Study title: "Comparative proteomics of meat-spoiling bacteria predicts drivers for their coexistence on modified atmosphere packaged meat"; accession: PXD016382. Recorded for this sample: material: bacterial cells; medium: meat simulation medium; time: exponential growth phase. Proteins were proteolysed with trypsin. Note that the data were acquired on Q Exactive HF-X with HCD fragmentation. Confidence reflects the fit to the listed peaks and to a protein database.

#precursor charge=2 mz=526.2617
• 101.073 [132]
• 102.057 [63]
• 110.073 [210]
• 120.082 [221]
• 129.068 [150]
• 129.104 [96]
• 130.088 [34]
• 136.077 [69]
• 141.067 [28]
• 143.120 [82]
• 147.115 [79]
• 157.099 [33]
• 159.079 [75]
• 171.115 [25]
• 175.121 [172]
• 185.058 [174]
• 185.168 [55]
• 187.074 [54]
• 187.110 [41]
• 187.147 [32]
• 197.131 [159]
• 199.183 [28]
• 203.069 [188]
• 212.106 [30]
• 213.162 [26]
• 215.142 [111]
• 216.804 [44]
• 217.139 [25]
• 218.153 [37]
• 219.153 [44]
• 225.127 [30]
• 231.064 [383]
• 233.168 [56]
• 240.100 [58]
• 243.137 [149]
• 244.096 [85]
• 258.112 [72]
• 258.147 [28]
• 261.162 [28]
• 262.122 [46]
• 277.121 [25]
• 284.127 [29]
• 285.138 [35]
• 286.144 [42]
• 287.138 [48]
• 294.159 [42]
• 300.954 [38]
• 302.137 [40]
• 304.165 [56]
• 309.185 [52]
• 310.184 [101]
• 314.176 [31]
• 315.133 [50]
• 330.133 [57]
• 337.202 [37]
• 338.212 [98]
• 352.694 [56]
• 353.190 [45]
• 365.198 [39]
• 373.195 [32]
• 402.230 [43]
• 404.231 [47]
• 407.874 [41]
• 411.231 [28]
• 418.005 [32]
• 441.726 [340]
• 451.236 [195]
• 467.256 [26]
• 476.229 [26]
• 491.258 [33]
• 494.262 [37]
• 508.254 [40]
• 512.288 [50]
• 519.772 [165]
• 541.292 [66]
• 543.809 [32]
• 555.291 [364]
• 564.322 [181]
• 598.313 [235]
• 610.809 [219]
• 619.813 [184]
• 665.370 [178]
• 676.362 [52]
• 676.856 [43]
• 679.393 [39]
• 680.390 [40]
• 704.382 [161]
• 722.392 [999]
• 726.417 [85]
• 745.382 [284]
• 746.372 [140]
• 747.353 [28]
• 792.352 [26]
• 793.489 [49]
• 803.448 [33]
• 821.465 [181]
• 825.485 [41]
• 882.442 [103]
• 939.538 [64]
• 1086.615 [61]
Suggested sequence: DDVGTLFER (prob. 99%)
Mods: none
Molecular formula: C45H70N12O17
Calculated monoisotopic mass: 1050.4982 Da
Intensity explained: 36%
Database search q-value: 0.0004
Protein: Methionyl-tRNA formyltransferase (fmt, A0AAW9KB52)
Protein positions: 160-168
Residues whose order the peaks leave open: none
Peak annotations:
722.39	y6
231.06	b2
120.08	immonium F
451.24	y3
203.07	a2
821.47	y7
564.32	y4
665.37	y5
175.12	y1
704.38	y6-H2O
102.06	immonium E
330.13	b3
304.17	y2
352.69	y6-H2O^2
287.14	y2-NH3
353.19	y6-NH3^2
402.23	y7-H2O^2
302.14	a3
491.26	internal-TLFE
803.45	y7-H2O
411.23	y7^2
258.15	internal-VGT